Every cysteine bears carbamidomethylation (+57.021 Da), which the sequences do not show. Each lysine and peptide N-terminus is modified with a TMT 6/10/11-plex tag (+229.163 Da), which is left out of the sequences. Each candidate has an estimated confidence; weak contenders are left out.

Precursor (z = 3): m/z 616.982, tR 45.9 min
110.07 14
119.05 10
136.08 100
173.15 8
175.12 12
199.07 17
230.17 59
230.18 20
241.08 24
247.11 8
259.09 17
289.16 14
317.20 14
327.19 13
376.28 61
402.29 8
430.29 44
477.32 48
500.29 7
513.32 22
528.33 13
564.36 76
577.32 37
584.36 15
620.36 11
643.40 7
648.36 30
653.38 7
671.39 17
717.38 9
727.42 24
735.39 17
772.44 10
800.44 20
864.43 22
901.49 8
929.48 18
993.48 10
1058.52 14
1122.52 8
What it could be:
1. SLM[Oxidation]ASEEEYSTK (0.99)
Modified residues: oxidation on M3 | Formula: C73[13C]8H131N15[15N]2O29S | Calculated mass: 1847.9228 Da | Matched intensity: 81% | Bonds covered: 11 of 11 | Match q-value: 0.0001
Peak assignments: Y immonium at 136.08 | y3 at 564.36 | y1 at 376.28 | cleaved tag at 230.17 | y2 at 477.32 | b2 at 430.29 | b3 at 577.32 | b4 at 648.36 | internal-EE-H2O at 241.08 | y4 at 727.42 | b6 at 864.43 | b3-CH4SO at 513.32 | b6-CH4SO at 800.44 | b7-CH4SO at 929.48 | b5 at 735.39 | b5-CH4SO at 671.39 | internal-EE at 259.09 | b4-CH4SO at 584.36 | b8-CH4SO at 1058.52 | b1 at 317.20 | a4 at 620.36 | b7 at 993.48 | b5-H2O at 717.38 | b8 at 1122.52 | a2 at 402.29

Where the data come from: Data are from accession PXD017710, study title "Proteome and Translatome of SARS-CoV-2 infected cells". The sample originates from Homo sapiens. The peptides come from proteins digested with trypsin. Fragmentation by HCD; spectra measured on Q Exactive HF.